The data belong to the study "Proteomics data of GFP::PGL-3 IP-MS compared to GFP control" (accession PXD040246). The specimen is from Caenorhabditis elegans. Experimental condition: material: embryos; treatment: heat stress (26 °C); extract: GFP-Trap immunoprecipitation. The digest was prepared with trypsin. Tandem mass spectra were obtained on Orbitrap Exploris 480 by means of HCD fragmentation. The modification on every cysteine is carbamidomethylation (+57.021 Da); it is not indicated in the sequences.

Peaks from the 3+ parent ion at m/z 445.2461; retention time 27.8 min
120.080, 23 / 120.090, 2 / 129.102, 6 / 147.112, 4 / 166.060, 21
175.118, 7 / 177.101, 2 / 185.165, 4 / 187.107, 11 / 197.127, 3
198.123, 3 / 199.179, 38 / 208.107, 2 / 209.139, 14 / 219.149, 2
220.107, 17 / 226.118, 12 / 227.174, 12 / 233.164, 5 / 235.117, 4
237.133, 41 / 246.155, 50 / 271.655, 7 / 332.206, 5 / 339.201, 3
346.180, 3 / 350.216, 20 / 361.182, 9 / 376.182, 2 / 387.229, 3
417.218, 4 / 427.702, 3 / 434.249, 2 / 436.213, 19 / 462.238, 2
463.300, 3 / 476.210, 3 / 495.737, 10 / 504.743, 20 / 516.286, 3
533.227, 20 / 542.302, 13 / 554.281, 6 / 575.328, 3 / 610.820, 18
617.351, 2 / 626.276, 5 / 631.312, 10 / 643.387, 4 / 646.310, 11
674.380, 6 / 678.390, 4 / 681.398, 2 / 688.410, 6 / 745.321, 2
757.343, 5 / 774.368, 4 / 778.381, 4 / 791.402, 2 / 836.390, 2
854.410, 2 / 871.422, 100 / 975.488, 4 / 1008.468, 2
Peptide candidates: {"LLVHPQIGDDAR": "99%"}
Modifications: none
Theoretical neutral mass: 1332.7150 Da
Mass error: +1.1 ppm
Explained intensity: 70%
Bonds covered: 11 of 11
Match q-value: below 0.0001
From protein: E3 ubiquitin-protein ligase hecd-1 (hecd-1, V6CLA2)
Position in protein: 2366-2377
Protein's organism: Caenorhabditis elegans
Observed mass: 1332.716 Da
What each peak is:
175.12,y1
246.16,y2
361.18,y3
476.21,y4
533.23,y5
646.31,y6
774.37,y7
871.42,y8
436.21,y8^2
504.74,y9^2
554.28,y10^2
610.82,y11^2
227.17,b2
463.30,b4
688.41,b6
757.34,y7-17
427.70,y8-17^2
495.74,y9-18^2
199.18,a2
198.12,internal-PQ-28
209.14,internal-VH-28
226.12,internal-PQ
235.12,internal-HP
237.13,internal-VH
339.20,internal-PQI
350.22,internal-LVH
626.28,internal-PQIGDD